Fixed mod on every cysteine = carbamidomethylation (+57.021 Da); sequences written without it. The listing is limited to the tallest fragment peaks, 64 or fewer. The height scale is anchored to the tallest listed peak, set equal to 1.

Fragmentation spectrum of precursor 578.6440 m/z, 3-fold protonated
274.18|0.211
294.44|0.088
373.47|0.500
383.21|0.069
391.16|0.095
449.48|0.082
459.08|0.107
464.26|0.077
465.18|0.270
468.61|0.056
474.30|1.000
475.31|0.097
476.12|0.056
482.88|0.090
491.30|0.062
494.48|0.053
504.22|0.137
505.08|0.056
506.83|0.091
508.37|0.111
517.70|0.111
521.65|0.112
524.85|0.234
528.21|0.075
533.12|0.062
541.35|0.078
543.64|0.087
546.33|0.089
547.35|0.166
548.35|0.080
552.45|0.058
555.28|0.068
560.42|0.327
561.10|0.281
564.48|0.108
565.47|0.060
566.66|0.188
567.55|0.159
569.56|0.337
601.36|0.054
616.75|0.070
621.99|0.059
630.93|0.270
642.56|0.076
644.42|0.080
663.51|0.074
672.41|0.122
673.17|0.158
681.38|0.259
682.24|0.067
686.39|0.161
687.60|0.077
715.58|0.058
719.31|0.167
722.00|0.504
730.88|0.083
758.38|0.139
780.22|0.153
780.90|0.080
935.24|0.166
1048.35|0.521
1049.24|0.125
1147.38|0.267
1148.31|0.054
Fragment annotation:
y2	274.18
y5^2	294.44
y3	373.47
y4	474.30
y4 M+1	475.31
y9^2	508.37
b10^2	524.85
y10^2	543.64
b5	547.35
b5 M+1	548.35
b12-18^2	621.99
b12^2	630.93
b13-18^2	672.41
b13^2	681.38
y6	686.39
b7	719.31
b14-18^2	722.00
b14^2	730.88
b15^2	780.90
b9	935.24
b10	1048.35
b10 M+1	1049.24
b11	1147.38
b11 M+1	1148.31
First choice: LSEGCTATDLVLTVVR
Estimated confidence: almost certain
Not ruled out: none close
Modifications: only the fixed ones; Monoisotopic mass: 1732.9029 Da; Precursor error: +4.2 ppm; Share of listed intensity explained: 55%; Backbone bonds with an ion: 10 of 15; Species: Trypanosoma brucei; Order taken from the database: L1-C5, T8-D9

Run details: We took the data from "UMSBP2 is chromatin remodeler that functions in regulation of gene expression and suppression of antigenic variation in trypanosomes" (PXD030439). Species of origin: Trypanosoma brucei. The sample: material: cell lysate; treatment: affinity pull-down with TbUMSBP2 bait; extract: high-salt eluate, SDS-PAGE gel band, tryptic digest. The digestion used trypsin. Instrument: LTQ Orbitrap, CID. The fragment scans are low resolution (about ±0.5 m/z).